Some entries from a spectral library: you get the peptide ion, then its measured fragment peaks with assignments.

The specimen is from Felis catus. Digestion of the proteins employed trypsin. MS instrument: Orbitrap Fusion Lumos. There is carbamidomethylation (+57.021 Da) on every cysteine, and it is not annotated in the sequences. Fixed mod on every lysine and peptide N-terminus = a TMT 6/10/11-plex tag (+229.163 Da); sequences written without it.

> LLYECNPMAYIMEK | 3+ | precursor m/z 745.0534
1022.516	1000 "b6"
636.358	759 "y3"
749.443	360 "y4"
505.318	359 "y2"
376.276	331 "y1"
748.443	317 "b4"
912.505	271 "y5"
619.401	232 "b3"
908.474	208 "b5"
983.542	201 "y6"
456.338	185 "b2"
560.289	174
136.075	153 "imm(Y)"
230.170	150 "tag ion"
817.465	124
300.137	105 "internal-PMA"
374.726	101
511.762	93
1321.646	92 "b9"
466.258	89
275.081	87 "internal-CN"
994.521	87 "a6"
229.100	83 "internal-PM"
343.254	76 "b1"
201.105	64 "internal-PM-CO"
844.467	60
1005.490	58 "b6-NH3"
617.295	55
409.236	55
880.478	51 "a5"
1250.607	48 "b8"
249.159	48 "internal-LY-CO"
551.776	46
120.081	44
931.508	39
1211.634	36 "y8"
133.043	36 "imm(C(cam))"
1004.505	35 "b6-H2O"
706.414	34
487.307	32 "y2-H2O"
153.102	32
102.055	29 "imm(E)"
454.740	28
235.108	28 "internal-AY"
977.494	26
537.778	26
652.813	25
625.809	24
217.136	24
277.155	24 "internal-LY"
315.259	24 "a1"
1114.583	23 "y7"
207.113	23 "internal-AY-CO"
635.355	23
583.850	23
463.200	22 "internal-PMAY"
1119.568	22 "b7"
443.747	22
720.448	22 "a4"
618.346	21 "y3-H2O"
779.948	21
463.308	20
1484.707	20 "b10"
843.963	19
Probability correct: 0.99